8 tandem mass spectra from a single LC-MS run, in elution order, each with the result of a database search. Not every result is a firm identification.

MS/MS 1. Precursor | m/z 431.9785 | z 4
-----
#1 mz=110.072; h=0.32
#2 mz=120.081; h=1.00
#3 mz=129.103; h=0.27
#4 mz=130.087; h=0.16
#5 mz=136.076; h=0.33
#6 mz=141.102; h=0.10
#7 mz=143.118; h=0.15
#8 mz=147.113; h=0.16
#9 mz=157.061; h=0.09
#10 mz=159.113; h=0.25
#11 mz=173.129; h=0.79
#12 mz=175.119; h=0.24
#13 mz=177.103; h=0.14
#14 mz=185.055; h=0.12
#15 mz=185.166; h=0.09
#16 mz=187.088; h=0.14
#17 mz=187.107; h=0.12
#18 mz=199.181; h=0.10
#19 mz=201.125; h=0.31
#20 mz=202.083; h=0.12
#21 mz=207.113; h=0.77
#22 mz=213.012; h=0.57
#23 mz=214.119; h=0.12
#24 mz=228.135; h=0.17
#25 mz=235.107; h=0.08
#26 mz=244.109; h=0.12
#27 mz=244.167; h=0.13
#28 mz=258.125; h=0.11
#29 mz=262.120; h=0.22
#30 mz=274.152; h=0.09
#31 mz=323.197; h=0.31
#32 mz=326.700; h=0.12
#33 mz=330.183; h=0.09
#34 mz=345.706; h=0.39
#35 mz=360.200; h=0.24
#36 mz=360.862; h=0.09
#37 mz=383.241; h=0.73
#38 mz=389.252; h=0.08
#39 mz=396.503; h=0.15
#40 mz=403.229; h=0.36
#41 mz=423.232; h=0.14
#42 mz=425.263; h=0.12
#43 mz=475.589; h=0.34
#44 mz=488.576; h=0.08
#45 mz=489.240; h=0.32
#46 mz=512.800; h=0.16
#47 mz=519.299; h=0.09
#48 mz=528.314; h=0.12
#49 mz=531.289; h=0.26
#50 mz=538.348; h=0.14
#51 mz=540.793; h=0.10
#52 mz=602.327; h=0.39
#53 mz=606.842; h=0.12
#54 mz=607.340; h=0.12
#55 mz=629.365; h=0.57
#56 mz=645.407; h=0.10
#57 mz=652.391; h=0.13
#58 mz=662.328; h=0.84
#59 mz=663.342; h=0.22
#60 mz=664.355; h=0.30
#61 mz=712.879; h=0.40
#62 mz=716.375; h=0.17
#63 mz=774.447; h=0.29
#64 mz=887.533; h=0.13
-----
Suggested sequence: VSNPDSTHIEAK(cam)LTR
Estimated confidence: leaning, 70%
Alternatives: other - doubtful, 30%
Peak assignments:
| m/z | ion |
|---|---|
| 712.879 | y12 2+ |
| 475.589 | y12 3+ |
| 110.072 | imm(H) |
| 664.355 | y11 2+ |
| 774.447 | y6 |
| 159.113 | a2 |
| 175.119 | y1 |
| 512.800 | y8 2+ |
| 887.533 | y7 |
| 607.340 | y10 2+ isotope |
| 187.107 | b2 |
| 606.842 | y10 2+ |
| 645.407 | y5 |
| 389.252 | y3 |

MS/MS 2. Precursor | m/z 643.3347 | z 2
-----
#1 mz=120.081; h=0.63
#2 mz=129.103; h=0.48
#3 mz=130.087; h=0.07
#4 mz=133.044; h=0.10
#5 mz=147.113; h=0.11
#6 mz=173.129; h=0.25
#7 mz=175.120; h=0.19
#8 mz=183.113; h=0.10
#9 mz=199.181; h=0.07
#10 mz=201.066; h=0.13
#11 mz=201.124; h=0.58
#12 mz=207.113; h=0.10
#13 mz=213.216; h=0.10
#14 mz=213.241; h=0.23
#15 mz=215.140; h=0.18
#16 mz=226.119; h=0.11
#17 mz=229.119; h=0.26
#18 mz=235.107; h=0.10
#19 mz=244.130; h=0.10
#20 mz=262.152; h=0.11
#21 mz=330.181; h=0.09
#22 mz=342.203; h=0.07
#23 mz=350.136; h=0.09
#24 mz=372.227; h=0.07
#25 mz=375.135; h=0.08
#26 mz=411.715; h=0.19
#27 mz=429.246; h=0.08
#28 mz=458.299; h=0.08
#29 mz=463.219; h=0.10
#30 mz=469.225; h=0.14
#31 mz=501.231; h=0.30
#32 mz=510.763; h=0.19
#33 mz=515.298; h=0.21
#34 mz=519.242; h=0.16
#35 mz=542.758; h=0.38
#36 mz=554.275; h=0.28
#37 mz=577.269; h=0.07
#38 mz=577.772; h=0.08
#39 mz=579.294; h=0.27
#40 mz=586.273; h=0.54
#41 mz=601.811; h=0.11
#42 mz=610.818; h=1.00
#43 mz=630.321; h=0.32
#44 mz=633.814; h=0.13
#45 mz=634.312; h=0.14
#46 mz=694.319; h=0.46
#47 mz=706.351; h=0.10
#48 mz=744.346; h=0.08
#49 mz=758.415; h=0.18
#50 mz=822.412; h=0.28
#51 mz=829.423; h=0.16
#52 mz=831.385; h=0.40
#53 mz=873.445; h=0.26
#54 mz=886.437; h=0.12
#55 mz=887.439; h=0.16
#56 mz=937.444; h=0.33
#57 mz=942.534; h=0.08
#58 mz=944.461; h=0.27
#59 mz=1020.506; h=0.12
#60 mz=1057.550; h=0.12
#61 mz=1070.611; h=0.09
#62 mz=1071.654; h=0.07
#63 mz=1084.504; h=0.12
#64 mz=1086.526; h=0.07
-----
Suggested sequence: EVIISEDAGPQK
Estimated confidence: confident, 99%
Peak assignments:
| m/z | ion |
|---|---|
| 201.124 | a2 |
| 129.103 | y1-H2O |
| 831.385 | y8 |
| 944.461 | y9 |
| 229.119 | b2 |
| 1057.550 | y10 |
| 147.113 | y1 |
| 429.246 | y4 |
| 744.346 | y7 |
| 342.203 | b3 |
| 372.227 | y3 |
| 130.087 | y1-NH3 |

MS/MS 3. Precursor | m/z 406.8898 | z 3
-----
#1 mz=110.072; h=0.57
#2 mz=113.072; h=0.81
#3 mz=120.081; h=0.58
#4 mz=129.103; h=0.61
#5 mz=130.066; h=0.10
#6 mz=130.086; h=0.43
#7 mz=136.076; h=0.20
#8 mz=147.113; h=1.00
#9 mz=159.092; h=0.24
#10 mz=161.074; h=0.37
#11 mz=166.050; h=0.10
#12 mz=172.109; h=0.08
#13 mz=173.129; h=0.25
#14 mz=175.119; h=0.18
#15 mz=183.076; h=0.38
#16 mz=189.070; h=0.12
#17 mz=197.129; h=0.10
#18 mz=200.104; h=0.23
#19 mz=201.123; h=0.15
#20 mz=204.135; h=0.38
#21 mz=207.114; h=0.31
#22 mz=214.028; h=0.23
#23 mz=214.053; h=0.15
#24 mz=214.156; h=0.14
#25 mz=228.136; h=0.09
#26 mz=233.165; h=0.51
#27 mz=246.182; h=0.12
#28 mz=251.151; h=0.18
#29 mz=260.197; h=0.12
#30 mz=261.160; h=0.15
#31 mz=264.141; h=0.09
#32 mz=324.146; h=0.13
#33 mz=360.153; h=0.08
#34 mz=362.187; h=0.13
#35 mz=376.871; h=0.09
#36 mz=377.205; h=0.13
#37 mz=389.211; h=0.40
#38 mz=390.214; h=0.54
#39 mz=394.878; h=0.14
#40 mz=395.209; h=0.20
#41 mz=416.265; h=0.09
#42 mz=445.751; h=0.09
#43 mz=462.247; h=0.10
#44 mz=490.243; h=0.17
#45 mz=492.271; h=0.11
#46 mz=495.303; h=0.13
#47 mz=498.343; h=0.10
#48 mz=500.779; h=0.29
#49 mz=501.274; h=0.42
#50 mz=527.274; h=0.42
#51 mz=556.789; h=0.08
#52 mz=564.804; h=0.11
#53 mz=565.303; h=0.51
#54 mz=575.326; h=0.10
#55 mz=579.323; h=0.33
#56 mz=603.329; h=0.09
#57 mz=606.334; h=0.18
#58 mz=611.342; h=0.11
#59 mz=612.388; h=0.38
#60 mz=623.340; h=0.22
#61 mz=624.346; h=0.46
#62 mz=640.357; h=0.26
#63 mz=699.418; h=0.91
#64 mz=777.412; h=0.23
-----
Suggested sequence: AQQLHLHWGK picked at isotope +1
Estimated confidence: confident, 99%
Peak assignments:
| m/z | ion |
|---|---|
| 147.113 | y1 |
| 129.103 | y1-H2O |
| 110.072 | imm(H) |
| 390.214 | y3 |
| 565.303 | y9-NH3 2+ |
| 130.086 | y1-NH3 |
| 501.274 | y8-NH3 2+ |
| 527.274 | y4 |
| 389.211 | y6 2+ |
| 183.076 | b2-NH3 |
| 204.135 | y2 |
| 640.357 | y5 |
| 159.092 | imm(W) |
| 777.412 | y6 |
| 200.104 | b2 |
| 445.751 | y7 2+ |
| 264.141 | y4 2+ |
| 172.109 | a2 |

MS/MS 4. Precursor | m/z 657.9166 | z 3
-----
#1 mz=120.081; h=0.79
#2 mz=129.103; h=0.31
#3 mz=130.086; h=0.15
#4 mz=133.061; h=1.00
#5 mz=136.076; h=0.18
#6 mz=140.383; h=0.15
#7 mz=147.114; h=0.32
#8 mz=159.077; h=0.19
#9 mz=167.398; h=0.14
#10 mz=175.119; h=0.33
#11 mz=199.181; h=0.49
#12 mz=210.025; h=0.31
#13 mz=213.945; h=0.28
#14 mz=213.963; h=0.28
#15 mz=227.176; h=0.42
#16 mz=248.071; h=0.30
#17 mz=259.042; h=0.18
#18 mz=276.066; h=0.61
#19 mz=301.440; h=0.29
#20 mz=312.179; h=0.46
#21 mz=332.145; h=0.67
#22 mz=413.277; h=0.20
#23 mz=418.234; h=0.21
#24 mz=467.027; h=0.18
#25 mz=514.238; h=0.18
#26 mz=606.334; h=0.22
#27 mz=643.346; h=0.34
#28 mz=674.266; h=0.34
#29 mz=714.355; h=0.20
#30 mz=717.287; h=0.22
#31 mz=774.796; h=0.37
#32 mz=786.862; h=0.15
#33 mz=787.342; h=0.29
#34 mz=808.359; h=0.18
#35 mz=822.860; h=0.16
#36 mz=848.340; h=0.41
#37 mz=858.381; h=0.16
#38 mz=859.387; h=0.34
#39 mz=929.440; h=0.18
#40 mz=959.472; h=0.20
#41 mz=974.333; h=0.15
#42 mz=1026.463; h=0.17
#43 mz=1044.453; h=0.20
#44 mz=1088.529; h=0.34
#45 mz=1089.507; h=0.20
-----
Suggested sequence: DC(cam)FDGSDEDAALC(cam)SDHR picked at isotope +2
Estimated confidence: confident, 99%
Peak assignments:
| m/z | ion |
|---|---|
| 120.081 | imm(F) |
| 276.066 | b2 |
| 312.179 | y2 |
| 859.387 | y7 isotope |
| 674.266 | y5 |
| 175.119 | y1 |
| 248.071 | a2 |
| 787.342 | y6 |
| 1044.453 | y9 |
| 514.238 | y4 |
| 929.440 | y8 |
| 858.381 | y7 |

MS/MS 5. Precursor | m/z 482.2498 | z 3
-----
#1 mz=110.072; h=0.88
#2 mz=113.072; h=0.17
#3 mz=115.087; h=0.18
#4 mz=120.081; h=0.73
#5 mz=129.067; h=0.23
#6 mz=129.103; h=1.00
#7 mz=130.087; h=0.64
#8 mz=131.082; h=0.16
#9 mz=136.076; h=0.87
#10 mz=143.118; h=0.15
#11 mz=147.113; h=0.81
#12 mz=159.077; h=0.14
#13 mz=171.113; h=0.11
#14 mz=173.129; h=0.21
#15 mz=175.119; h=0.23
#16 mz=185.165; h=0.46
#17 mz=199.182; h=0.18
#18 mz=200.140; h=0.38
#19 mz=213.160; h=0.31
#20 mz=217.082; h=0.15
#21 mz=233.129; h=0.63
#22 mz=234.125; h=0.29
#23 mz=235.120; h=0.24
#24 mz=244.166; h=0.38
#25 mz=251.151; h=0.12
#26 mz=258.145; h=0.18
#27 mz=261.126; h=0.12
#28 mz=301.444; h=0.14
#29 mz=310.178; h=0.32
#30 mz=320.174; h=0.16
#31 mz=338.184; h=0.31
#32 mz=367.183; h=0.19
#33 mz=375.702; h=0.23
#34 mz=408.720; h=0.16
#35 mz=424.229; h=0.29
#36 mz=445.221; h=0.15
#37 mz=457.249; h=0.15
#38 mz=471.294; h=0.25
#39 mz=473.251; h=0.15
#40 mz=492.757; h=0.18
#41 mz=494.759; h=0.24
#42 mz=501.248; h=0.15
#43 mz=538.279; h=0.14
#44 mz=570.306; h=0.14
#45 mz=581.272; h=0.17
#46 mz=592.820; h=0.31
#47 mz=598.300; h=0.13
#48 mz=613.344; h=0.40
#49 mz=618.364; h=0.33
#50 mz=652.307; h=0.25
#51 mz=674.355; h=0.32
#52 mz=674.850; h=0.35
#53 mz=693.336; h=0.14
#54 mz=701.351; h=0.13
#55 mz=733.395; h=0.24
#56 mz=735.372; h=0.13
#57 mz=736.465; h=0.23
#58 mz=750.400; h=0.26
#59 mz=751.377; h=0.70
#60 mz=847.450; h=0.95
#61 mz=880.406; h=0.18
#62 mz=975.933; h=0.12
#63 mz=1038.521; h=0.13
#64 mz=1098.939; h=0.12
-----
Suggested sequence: PYSLHPHGVFYK
Estimated confidence: confident, 99%
Peak assignments:
| m/z | ion |
|---|---|
| 129.103 | y1-H2O |
| 847.450 | y7 |
| 110.072 | imm(H) |
| 136.076 | imm(Y) |
| 147.113 | y1 |
| 120.081 | imm(F) |
| 130.087 | y1-NH3 |
| 233.129 | a2 |
| 613.344 | y5 |
| 310.178 | y2 |
| 674.355 | y11 2+ |
| 592.820 | y10 2+ |
| 338.184 | internal SLH |
| 424.229 | y7 2+ |
| 750.400 | y6 |
| 235.120 | internal HP |
| 494.759 | b9 2+ |
| 375.702 | y6 2+ |
| 367.183 | y6-NH3 2+ |
| 492.757 | y8 2+ |
| 320.174 | internal SLH-H2O |
| 445.221 | b8 2+ |
| 457.249 | y3 |
| 501.248 | internal YSLH |
| 570.306 | a5 |
| 538.279 | internal PHGVF |
| 598.300 | b5 |
| 251.151 | internal LH |
| 261.126 | b2 |

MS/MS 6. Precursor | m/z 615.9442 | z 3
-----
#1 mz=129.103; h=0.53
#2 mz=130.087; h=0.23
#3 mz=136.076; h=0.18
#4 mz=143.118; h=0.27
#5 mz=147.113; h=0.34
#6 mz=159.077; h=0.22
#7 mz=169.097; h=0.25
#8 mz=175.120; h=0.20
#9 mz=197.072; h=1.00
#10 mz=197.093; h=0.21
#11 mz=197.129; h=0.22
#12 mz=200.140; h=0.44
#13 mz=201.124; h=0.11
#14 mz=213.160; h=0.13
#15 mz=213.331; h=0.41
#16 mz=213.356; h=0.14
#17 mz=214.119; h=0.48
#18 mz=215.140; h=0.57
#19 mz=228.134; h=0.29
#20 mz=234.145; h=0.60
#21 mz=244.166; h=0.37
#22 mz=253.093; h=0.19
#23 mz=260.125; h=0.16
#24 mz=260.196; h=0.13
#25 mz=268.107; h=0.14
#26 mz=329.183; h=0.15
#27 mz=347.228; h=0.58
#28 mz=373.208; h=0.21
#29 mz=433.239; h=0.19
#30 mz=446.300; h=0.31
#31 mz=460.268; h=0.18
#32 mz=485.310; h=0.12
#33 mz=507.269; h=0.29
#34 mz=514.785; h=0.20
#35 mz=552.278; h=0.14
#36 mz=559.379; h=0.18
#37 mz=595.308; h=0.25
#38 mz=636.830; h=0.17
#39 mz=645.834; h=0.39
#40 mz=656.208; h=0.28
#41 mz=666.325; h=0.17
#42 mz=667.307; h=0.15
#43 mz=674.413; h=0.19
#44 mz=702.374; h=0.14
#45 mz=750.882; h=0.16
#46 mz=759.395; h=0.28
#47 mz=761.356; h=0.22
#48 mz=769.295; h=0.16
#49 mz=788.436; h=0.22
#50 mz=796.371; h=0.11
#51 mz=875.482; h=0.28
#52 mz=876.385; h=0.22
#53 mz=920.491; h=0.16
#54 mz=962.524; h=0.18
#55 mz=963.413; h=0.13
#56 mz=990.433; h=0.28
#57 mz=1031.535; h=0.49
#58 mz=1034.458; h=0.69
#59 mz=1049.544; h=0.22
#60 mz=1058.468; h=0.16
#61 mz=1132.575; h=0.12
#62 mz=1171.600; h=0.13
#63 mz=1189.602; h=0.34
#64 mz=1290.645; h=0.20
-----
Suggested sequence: GHDEC(cam)GIESEM(ox)VAGLPK picked at isotope +1
Estimated confidence: leaning, 65%
Alternatives: other - doubtful, 35%
Peak assignments:
| m/z | ion |
|---|---|
| 129.103 | y1-H2O |
| 244.166 | y2 |
| 147.113 | y1 |
| 1189.602 | y11 |
| 656.208 | b6 |
| 595.308 | y11 2+ |
| 130.087 | y1-NH3 |
| 769.295 | b7 |
| 1171.600 | y11-H2O |
| 485.310 | y5 |

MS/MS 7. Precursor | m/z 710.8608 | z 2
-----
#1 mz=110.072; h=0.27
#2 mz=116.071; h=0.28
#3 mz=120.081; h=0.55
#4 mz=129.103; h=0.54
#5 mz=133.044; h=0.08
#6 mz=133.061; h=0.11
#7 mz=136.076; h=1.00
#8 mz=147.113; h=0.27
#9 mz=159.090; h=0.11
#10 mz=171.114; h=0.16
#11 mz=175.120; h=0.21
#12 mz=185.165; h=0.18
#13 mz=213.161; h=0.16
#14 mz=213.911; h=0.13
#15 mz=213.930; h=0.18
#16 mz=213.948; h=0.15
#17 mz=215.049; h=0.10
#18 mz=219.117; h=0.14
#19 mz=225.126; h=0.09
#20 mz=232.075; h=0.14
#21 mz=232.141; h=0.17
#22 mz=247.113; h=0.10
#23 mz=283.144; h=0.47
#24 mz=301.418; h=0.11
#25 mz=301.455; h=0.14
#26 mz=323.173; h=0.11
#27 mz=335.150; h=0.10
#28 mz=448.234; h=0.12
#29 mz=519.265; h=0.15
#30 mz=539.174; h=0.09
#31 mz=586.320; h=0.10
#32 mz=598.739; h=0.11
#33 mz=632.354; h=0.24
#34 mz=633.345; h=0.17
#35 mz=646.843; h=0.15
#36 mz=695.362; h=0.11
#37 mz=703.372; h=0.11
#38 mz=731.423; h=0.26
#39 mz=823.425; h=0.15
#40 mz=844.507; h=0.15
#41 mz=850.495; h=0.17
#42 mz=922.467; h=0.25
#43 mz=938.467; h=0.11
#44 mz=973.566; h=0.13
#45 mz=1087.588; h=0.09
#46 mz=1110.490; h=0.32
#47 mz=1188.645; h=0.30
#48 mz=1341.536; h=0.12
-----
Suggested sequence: AC(cam)TDQLVLAIC(cam)R picked at isotope +1
Estimated confidence: confident, 99%
Peak assignments:
| m/z | ion |
|---|---|
| 1188.645 | y10 |
| 731.423 | y6 |
| 632.354 | y5 |
| 175.120 | y1 |
| 844.507 | y7 |
| 232.075 | b2 |
| 448.234 | y3 |
| 335.150 | y2 |
| 1087.588 | y9 |
| 133.044 | imm(C(cam)) |

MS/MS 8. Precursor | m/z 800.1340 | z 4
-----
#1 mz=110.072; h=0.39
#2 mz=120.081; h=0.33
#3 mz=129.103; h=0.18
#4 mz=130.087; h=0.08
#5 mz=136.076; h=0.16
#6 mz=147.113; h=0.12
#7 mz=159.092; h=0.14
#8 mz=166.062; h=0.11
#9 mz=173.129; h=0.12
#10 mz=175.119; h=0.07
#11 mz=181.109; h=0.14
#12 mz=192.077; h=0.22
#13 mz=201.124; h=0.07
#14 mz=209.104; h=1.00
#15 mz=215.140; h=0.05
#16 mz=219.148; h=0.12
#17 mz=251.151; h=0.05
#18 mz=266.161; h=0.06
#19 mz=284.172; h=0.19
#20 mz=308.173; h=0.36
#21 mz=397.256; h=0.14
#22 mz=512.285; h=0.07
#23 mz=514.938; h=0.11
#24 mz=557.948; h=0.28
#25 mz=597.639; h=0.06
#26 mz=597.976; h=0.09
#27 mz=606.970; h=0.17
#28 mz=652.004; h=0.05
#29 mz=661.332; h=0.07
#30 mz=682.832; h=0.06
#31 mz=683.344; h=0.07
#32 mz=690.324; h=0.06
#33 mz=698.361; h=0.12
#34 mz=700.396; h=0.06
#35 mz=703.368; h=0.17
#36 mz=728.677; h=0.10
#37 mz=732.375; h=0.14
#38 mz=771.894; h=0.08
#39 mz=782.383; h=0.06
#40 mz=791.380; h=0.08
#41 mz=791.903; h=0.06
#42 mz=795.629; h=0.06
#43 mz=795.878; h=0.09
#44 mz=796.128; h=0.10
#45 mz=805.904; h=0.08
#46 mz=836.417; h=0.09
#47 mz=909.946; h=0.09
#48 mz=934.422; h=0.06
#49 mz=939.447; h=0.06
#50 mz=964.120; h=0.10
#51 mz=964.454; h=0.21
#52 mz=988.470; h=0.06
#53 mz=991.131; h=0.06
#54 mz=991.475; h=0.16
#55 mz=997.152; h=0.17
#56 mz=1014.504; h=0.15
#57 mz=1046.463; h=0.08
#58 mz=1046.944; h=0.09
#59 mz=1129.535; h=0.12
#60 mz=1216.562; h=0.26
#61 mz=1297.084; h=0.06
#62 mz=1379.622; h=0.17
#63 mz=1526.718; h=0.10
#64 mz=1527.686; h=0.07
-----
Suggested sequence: AHVN(deam)GETVVRPLMHEFYSDSQTWDIHK
Estimated confidence: fairly confident, 85%
Alternatives: other - doubtful, 15%
Peak assignments:
| m/z | ion |
|---|---|
| 209.104 | b2 |
| 110.072 | imm(H) |
| 308.173 | b3 |
| 120.081 | imm(F) |
| 557.948 | b15 3+ |
| 1216.562 | y10 |
| 964.454 | y24 3+ isotope |
| 284.172 | y2 |
| 129.103 | y1-H2O |
| 997.152 | y25 3+ |
| 703.368 | b13 2+ |
| 606.970 | b16 3+ |
| 1379.622 | y11 |
| 991.475 | b17 2+ |
| 136.076 | imm(Y) |
| 1014.504 | y8 |
| 181.109 | a2 |
| 159.092 | imm(W) |
| 397.256 | y3 |
| 698.361 | y5 |
| 147.113 | y1 |
| 173.129 | internal TV-CO |
| 1129.535 | y9 |
| 514.938 | b14 3+ |
| 964.120 | y24 3+ |
| 796.128 | parent-NH3 4+ isotope |
| 728.677 | b19 3+ |
| 836.417 | b15 2+ |
| 795.878 | parent-NH3 4+ |
| 909.946 | b16 2+ |
| 791.380 | b8-H2O |
| 130.087 | y1-NH3 |
| 771.894 | b14 2+ |
| 512.285 | y4 |
| 661.332 | b17 3+ |
| 201.124 | internal TV |
| 266.161 | y2-H2O |
| 782.383 | y6-NH3 |
| 690.324 | y11 2+ |
| 795.629 | parent-H2O 4+ |
| 934.422 | b24 3+ |
| 251.151 | internal IH |

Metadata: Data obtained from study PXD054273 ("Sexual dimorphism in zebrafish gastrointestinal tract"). Material from Danio rerio was analysed. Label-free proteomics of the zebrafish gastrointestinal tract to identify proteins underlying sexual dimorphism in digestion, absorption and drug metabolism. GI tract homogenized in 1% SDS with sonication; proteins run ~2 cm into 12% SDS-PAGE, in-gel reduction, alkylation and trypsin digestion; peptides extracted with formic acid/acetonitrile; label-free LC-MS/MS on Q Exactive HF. Recorded for this sample: material: gastrointestinal tract. Proteins were digested with trypsin. Acquired on Q Exactive HF with HCD.